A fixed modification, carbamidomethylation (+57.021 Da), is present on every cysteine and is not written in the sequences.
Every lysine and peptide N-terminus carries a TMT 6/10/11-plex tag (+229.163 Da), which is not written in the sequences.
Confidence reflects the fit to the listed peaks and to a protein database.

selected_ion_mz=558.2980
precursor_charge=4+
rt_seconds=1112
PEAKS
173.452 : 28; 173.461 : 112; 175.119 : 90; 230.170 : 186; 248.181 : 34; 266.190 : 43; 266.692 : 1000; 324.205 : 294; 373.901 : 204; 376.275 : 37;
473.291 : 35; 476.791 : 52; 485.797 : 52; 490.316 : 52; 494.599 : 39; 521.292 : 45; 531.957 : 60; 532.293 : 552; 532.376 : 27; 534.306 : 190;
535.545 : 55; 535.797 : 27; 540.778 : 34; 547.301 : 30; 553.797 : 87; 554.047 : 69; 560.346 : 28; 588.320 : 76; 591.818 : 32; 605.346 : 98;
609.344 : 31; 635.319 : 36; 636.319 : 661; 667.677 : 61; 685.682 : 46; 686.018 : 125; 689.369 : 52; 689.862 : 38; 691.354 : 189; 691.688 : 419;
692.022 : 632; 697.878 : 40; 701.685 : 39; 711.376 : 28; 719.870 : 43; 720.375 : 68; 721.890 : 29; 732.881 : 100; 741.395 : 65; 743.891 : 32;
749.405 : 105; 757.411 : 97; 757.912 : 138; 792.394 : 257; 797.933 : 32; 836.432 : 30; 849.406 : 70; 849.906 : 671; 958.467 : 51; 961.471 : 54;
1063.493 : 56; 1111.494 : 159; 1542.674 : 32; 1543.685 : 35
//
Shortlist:
- GSFDISCDKDN[Deamidated]KR (confidence 0.99)
Molecular formula: C86[13C]12H159N22[15N]3O31S
Calculated mass: 2229.1668 Da
Precursor error: -1.8 ppm
Intensity explained: 60%
Source protein: Cathelicidin antimicrobial peptide (CAMP, P49913)
Protein positions: 119-131
Precursor neutral mass: 2229.163 Da
Order not fixed by the main ion series: G1-F3, C7-D8, K9-D10
Peaks accounted for:
y1	175.12
y2	532.38
y2(2+)	266.69
y3(2+)	324.21
y5(2+)	560.35
y5(3+)	373.90
y7(2+)	697.88
y8(2+)	741.40
y8(3+)	494.60
y9(2+)	797.93
y9(3+)	532.29
b3	521.29
b4	636.32
b5	749.41
b6	836.43
b8	1111.49
b10(2+)	792.39
b11(2+)	849.91
y6-NH3(2+)	609.34
y7-NH3(2+)	689.37
y8-NH3(2+)	732.88
p-H2O(4+)	553.80
p-NH3(4+)	554.05
internal DK	473.29
internal DKD	588.32
tag ion	230.17

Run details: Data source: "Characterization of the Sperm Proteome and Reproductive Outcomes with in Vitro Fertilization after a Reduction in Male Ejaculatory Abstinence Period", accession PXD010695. The sample was sourced from Homo sapiens. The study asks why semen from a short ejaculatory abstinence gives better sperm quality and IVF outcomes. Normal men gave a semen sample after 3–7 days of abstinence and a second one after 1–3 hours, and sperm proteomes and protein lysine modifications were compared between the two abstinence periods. Conditions of this sample: material: sperm from semen; clinical group: normal. Enzyme used for proteolysis: trypsin. Acquisition: HCD on Orbitrap Fusion.